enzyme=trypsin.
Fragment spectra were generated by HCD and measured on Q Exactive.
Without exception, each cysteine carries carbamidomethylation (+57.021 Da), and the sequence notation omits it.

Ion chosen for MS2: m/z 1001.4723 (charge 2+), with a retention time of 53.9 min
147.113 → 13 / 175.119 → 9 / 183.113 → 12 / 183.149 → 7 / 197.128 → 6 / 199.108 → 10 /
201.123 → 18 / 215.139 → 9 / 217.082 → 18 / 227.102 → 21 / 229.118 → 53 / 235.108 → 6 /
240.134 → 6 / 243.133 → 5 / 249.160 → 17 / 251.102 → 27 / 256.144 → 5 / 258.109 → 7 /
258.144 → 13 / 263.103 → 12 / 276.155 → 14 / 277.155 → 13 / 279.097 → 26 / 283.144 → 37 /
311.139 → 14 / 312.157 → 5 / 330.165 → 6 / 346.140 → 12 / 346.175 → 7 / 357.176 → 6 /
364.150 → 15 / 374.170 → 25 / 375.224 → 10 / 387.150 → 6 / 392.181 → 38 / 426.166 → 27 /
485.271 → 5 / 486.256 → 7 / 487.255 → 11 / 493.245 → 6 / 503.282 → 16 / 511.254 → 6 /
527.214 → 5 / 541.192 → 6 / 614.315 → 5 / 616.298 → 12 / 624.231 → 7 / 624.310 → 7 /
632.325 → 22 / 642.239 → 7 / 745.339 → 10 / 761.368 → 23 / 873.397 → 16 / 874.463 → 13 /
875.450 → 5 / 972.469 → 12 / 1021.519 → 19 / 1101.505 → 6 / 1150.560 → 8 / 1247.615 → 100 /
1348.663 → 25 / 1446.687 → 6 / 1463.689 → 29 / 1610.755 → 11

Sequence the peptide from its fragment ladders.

Precursor (2+) at m/z 1001.4723: neutral mass 2000.930 Da.

y series read C-terminus first; origin at water plus a proton (19.018):
y1 147.113: +128.095 = K
y2 276.155: +129.042 = E
y3 375.224: +99.069 = V
y4 503.282: +128.058 = Q
y5 632.325: +129.043 = E
y6 761.368: +129.043 = E
y8 1021.519: +260.151 = a gap consistent with F + L/I
y9 1150.560: +129.041 = E
y10 1247.615: +97.055 = P
y11 1348.663: +101.048 = T
y12 1463.689: +115.026 = D
y13 1610.755: +147.066 = F
Gap between the last y ion and the whole peptide (MH+): 391.18 = an unassigned stretch

b ions: N-terminus first, starting mass one proton (1.007):
b2 229.118: +228.111 = a gap consistent with D + L/I, or E + V, or M + P
b3 392.181: +163.063 = Y

These singly charged ions give only part of the sequence: [228.111]YFDTPE[260.151]EEQVEK.

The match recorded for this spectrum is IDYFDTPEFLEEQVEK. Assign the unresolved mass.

228.111 = ID (calculated 228.111)
260.151 = FL (calculated 260.152)
The whole peptide comes to 2000.926 Da, against 2000.930 measured.

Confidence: 99%
Annotated peaks: 147.113 [y1+], 199.108 [TP internal], 201.123 [a2+], 215.139 [LE-CO internal], 217.082 [DT internal], 227.102 [PE internal], 229.118 [b2+], 235.108 [FD-CO internal], 243.133 [LE internal], 251.102 [DY-CO internal], 258.109 [EQ internal], 258.144 [y2-H2O+], 263.103 [FD internal], 276.155 [y2+], 279.097 [DY internal], 283.144 [YF-CO internal], 311.139 [YF internal], 346.140 [FDT-H2O internal], 357.176 [EQV internal], 364.150 [FDT internal], 374.170 [b3-H2O+], 375.224 [y3+], 387.150 [EEQ internal], 392.181 [b3+], 426.166 [DYF internal], 485.271 [y4-H2O+], 486.256 [y4-NH3+], 487.255 [PEFL internal], 503.282 [y4+], 527.214 [YFDT internal], 541.192 [DYFD internal], 614.315 [y5-H2O+], 616.298 [PEFLE internal], 624.310 [y10++], 632.325 [y5+], 745.339 [PEFLEE internal], 761.368 [y6+], 1021.519 [y8+], 1150.560 [y9+], 1247.615 [y10+], 1348.663 [y11+], 1463.689 [y12+], 1610.755 [y13+]